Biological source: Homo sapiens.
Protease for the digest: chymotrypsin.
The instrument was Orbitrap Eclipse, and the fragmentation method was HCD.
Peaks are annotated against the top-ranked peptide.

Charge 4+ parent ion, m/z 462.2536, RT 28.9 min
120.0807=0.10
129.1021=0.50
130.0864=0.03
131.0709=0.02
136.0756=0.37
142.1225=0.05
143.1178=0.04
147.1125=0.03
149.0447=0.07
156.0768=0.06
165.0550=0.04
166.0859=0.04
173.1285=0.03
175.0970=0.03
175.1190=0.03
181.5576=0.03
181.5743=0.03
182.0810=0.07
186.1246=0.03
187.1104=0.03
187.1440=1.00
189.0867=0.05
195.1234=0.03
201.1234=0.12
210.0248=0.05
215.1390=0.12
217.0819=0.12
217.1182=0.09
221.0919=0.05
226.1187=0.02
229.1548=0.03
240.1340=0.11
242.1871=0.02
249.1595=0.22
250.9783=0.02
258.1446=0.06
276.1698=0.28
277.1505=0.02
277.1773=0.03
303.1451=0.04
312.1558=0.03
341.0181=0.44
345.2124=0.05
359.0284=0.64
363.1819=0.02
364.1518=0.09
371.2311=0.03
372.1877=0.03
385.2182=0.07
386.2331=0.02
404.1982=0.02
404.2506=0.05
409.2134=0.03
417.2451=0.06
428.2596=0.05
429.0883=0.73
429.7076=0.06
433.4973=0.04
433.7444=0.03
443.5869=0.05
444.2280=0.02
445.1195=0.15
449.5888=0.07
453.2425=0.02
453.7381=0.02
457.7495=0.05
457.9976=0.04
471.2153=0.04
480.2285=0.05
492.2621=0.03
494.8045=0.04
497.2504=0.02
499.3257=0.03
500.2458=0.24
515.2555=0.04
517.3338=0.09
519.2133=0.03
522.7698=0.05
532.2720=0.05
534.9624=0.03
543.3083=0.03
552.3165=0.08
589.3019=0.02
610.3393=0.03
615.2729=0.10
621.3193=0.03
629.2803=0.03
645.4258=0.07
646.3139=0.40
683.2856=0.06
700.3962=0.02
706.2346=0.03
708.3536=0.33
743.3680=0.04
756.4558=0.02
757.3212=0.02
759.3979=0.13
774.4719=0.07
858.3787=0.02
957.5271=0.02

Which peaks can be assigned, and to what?
129.10	y1-H2O
500.25	b4
201.12	a2
615.27	b5
517.33	y4
552.32	y9++
449.59	y11+++
774.47	y6
385.22	b3
645.43	y5
258.14	y2-H2O
404.25	y3
457.75	p-H2O++++
480.23	b8++
458.00	p-NH3++++
743.37	b6
494.80	y8++
433.50	y14++++
471.22	b8-H2O++
130.09	y1-NH3
543.31	y9-H2O++
147.11	y1
433.74	y14++++ isotope
499.33	y4-H2O
372.19	b6++
363.18	b6-H2O++
756.46	y6-H2O

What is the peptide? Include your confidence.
{"DLRDDKDTIEKLKEK": "firm"}